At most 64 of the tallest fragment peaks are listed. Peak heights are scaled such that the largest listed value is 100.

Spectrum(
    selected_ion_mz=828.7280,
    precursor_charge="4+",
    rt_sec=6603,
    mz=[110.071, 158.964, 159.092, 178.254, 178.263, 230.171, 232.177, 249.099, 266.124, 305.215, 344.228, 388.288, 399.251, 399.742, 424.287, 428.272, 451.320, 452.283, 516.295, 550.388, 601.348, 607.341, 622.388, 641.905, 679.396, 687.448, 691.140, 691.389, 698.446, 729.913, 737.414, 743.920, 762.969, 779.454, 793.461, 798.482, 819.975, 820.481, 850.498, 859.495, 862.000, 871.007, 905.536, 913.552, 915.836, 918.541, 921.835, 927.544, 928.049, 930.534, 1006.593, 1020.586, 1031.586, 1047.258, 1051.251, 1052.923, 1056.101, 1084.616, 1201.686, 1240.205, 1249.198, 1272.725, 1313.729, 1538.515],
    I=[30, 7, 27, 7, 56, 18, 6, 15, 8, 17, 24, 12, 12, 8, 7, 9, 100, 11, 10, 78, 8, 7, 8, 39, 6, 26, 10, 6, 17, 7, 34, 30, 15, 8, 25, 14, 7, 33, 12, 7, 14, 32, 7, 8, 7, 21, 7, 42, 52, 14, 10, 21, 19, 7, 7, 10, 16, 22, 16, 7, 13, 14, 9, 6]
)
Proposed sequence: (tmtpro)-FGLDLK(tmtpro)LEDTLWAGLTDQHVK(tmtpro)
ID confidence: 99%
Chemical formula: C134[13C]21H246N30[15N]6O42
Calculated monoisotopic mass: 3310.8747 Da
Intensity explained: 71%
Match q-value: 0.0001
Protein: 3-ketoacyl-CoA thiolase, mitochondrial (Acaa2, Q8BWT1)
Residues: 138-158
Precursor neutral mass: 3310.883 Da
Stretches of unproven order: G2-L3
Peak annotations: 110.071 immonium H | 159.092 immonium W | 266.124 int QH | 305.215 whole tag | 344.228 y3²⁺ | 399.742 y4-NH3²⁺ | 424.287 a1 | 451.320 y1 | 452.283 b1 | 516.295 y6²⁺ | 550.388 y2 | 601.348 y8²⁺ | 622.388 b3 | 641.905 b6²⁺ | 687.448 y3 | 698.446 b7²⁺ | 729.913 y10²⁺ | 737.414 b4 | 762.969 b8²⁺ | 798.482 y4-NH3 | 820.481 b9²⁺ | 850.498 b5 | 862.000 b10-H2O²⁺ | 871.007 b10²⁺ | 918.541 b11-H2O²⁺ | 927.544 b11²⁺ | 928.049 b11²⁺ isotope | 930.534 y5 | 1020.586 b12²⁺ | 1031.586 y6 | 1056.101 b13²⁺ | 1084.616 b14²⁺ | 1201.686 y8 | 1249.198 b17²⁺ | 1272.725 y9

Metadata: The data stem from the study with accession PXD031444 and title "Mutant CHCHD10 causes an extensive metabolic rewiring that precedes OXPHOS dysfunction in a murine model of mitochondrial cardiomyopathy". Material from Mus musculus was analysed. Experimental condition: material: heart. Protease: trypsin. The mass spectrometer used was Orbitrap Fusion Lumos, with HCD as the fragmentation method.